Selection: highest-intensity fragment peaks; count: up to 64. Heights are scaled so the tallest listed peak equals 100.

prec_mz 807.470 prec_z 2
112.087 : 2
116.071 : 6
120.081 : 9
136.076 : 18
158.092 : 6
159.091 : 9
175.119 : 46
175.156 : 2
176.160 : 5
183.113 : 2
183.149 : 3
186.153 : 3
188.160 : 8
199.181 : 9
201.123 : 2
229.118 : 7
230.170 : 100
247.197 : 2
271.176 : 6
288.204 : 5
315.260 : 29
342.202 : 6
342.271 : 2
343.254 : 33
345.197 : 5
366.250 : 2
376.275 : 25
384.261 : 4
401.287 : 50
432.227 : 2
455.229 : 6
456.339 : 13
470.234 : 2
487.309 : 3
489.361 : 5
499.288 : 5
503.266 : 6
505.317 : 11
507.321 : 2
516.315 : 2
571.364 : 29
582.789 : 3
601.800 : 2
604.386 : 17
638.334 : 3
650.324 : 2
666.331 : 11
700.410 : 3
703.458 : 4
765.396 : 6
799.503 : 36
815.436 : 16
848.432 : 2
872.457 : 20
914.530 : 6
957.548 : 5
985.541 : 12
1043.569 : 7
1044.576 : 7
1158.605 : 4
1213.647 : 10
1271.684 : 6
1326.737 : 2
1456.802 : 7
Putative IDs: {"(+229.16)-ILDEDGLLDLIR": "near certain"}
PTMs: a TMT 6/10/11-plex tag on the N-terminus
Molecular formula: C69[13C]4H125N16[15N]O23
Explained intensity: 70%
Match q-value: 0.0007
From protein: Replication factor C subunit 1 (Rfc1, P35601)
Position in protein: 466-477
Annotation:
whole tag 230.170
y3 401.287
y1 175.119
y7 799.503
b1 343.254
b3 571.364
a1 315.260
b6 872.457
b5 815.436
b2 456.339
b7 985.541
b9 1213.647
internal LD 229.118
y9 isotope 1044.576
y9 1043.569
y1-17 158.092
y2-17 271.176
y11 1271.684
internal LLD 342.202
y8 914.530
y4-17 499.288
a7 957.548
y2 288.204
y3-17 384.261
y10 1158.605
b4 700.410
R-17 immonium 112.087
y4 516.315
b10 1326.737
internal LD-28 201.123

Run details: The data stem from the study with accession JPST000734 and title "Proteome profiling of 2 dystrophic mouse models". The sample under study is from Mus musculus. Conditions of this sample: strain: C57BL/6 background; material: tibialis anterior muscle; health: mixed: healthy and Duchenne muscular dystrophy models; multiplexed genotypes: wild type, mdx, mdx52 (3 mice each); fraction: IEF fraction 07. Proteins were proteolysed with trypsin. The mass spectrometer used was Q Exactive, with HCD as the fragmentation method.